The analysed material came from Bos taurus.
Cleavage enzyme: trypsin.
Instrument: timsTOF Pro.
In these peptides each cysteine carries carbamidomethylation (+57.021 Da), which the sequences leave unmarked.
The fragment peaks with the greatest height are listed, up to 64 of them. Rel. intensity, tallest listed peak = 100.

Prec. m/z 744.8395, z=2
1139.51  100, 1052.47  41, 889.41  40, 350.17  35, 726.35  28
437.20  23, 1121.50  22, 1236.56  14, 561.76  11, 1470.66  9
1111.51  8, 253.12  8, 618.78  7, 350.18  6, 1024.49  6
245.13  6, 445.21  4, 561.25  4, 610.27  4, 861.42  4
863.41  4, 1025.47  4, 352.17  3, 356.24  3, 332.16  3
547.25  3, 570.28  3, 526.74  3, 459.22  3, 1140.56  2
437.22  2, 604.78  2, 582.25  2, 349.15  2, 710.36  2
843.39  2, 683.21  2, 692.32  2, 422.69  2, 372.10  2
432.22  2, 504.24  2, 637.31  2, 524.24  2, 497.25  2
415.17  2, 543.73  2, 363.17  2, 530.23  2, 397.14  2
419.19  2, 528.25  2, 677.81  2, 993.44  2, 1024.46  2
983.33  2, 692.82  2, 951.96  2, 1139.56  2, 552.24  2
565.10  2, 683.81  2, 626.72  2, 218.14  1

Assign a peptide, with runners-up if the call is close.
RPQDTQYYSPFS, firm, 99%

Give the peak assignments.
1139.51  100 b9, 1052.47  41 b8, 889.41  40 b7, 350.17  35 y3, 726.35  28 b6
437.20  23 y4, 1121.50  22 b9-H2O, 1236.56  14 b10, 561.76  11 ?, 1470.66  9 ?
1111.51  8 a9, 253.12  8 y2, 618.78  7 b10^2+, 350.18  6 ?, 1024.49  6 a8
245.13  6 int. PF, 445.21  4 b7^2+, 561.25  4 b9-H2O^2+, 610.27  4 b10-NH3^2+, 861.42  4 a7
863.41  4 ?, 1025.47  4 ?, 352.17  3 ?, 356.24  3 ?, 332.16  3 y3-H2O
547.25  3 ?, 570.28  3 ?, 526.74  3 b8^2+, 459.22  3 ?, 1140.56  2 ?
437.22  2 ?, 604.78  2 ?, 582.25  2 y5-H2O, 349.15  2 ?, 710.36  2 ?
843.39  2 ?, 683.21  2 ?, 692.32  2 b11^2+, 422.69  2 ?, 372.10  2 ?
432.22  2 ?, 504.24  2 ?, 637.31  2 ?, 524.24  2 ?, 497.25  2 b4
415.17  2 ?, 543.73  2 ?, 363.17  2 ?, 530.23  2 ?, 397.14  2 ?
419.19  2 y4-H2O, 528.25  2 ?, 677.81  2 ?, 993.44  2 ?, 1024.46  2 ?
983.33  2 ?, 692.82  2 ?, 951.96  2 ?, 1139.56  2 ?, 552.24  2 ?
565.10  2 ?, 683.81  2 b11-NH3^2+, 626.72  2 ?, 218.14  1 ?

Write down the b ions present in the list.
b4, b6, b7, b8, b9, b10 and b11.

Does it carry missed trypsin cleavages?
Count: 0.

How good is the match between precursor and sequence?
Error -2.5 ppm vs. calculated m/z 744.8413.

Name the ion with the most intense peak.
That peak, m/z 1139.51, is b9: the first 9 residues (RPQDTQYYS), charge 1+.